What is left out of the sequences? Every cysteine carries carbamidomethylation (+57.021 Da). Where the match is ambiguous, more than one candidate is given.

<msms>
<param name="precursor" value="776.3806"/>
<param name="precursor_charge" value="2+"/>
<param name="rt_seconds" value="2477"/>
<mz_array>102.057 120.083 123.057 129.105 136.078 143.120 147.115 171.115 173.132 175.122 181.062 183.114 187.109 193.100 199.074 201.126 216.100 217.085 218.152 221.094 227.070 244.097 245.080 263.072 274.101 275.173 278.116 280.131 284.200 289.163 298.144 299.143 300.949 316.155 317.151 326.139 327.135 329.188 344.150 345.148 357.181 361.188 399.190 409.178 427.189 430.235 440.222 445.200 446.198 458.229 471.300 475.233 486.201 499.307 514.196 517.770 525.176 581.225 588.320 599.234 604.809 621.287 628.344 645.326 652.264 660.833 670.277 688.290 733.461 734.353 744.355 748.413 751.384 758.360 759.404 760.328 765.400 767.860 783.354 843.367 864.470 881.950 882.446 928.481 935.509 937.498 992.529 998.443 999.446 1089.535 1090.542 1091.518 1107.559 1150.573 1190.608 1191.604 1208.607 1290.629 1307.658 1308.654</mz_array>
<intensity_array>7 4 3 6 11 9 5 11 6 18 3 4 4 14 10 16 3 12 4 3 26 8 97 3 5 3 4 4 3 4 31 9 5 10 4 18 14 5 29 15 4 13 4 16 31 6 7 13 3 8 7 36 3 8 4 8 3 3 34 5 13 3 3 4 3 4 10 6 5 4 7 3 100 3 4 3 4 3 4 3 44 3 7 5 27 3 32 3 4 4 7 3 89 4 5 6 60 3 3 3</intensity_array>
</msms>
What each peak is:
  175.122 y_1
  361.188 y_3
  475.233 y_4
  588.320 y_5
  751.384 y_6
  864.470 y_7
  935.509 y_8
  992.529 y_9
  1107.559 y_10
  1208.607 y_11
  604.809 y_11++
  245.080 b_2
  344.150 b_3
  445.200 b_4
  688.290 b_7
  734.353 y_6-NH3
  1090.542 y_10-NH3
  1190.608 y_11-H2O
  227.070 b_2-H2O
  326.139 b_3-H2O
  427.189 b_4-H2O
  599.234 b_6-H2O
  670.277 b_7-H2O
  102.057 a_1
  217.085 a_2
  316.155 a_3
  767.860 parent-NH3++
  173.132 internal VT-CO
  183.114 internal VT-H2O
  201.126 internal VT
  244.097 internal N[+0.9840]GA
  345.148 internal TN[+0.9840]GA
  357.181 internal N[+0.9840]GAI
  136.078 imm. Y
  1191.604 y_11-H2O M+1
Proposed sequence: EDVTN[+0.9840]GAIYINGER - 0.99
Elemental formula: C65H102N18O26 | Monoisotopic mass: 1550.7213 Da | Precursor error: +16.3 ppm | Matched intensity: 70% | Stretches of unproven order: E1-D2, G12-E13

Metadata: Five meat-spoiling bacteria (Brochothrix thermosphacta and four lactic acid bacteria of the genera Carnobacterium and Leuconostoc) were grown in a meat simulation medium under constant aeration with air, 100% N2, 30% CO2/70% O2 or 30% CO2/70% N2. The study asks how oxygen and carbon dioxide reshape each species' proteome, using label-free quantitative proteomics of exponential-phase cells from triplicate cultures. Sample conditions: material: bacterial cells; medium: meat simulation medium; time: exponential growth phase. Digested with trypsin. Fragmentation by HCD; spectra measured on Q Exactive HF-X.